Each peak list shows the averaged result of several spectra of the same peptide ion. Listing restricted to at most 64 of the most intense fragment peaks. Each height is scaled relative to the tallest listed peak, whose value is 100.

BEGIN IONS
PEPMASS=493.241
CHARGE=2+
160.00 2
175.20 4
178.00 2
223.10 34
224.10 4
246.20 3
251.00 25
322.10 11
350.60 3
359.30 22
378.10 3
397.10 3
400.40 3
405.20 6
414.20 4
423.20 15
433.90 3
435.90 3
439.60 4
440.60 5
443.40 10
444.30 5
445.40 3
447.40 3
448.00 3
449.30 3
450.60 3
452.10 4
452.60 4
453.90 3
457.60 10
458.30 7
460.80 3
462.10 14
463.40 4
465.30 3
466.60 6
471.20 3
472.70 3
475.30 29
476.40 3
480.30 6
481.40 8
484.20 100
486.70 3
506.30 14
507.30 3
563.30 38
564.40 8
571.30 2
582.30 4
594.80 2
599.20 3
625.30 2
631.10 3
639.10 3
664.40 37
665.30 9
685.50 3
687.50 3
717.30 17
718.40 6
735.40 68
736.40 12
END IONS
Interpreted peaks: 175.20 -> y1 +R, 246.20 -> y2 +A, 506.30 -> y4 +PY, 563.30 -> y5 +G, 664.40 -> y6 +T, 735.40 -> y7 +A, 251.00 -> b2 +SY, 322.10 -> b3 +A, 423.20 -> b4 +T, 480.30 -> b5 +G, 717.30 -> y7-H2O, 359.30 -> y7-H2O²⁺, 405.20 -> b4-H2O, 223.10 -> a2, 484.20 -> precursor-H2O²⁺, 507.30 -> y4 M+1, 564.40 -> y5 M+1, 665.30 -> y6 M+1, 736.40 -> y7 M+1
Match: SYATGPYAR [99%]
Modifications: none | Explained intensity: 68% | Bonds covered: 6 of 8 | Organism: Schizosaccharomyces pombe | Order not fixed by the main ion series: S1-Y2, P6-Y7

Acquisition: Organism(s): Schizosaccharomyces pombe. MS2 fragmentation method: CID. The fragment scans are low resolution (about ±0.5 m/z).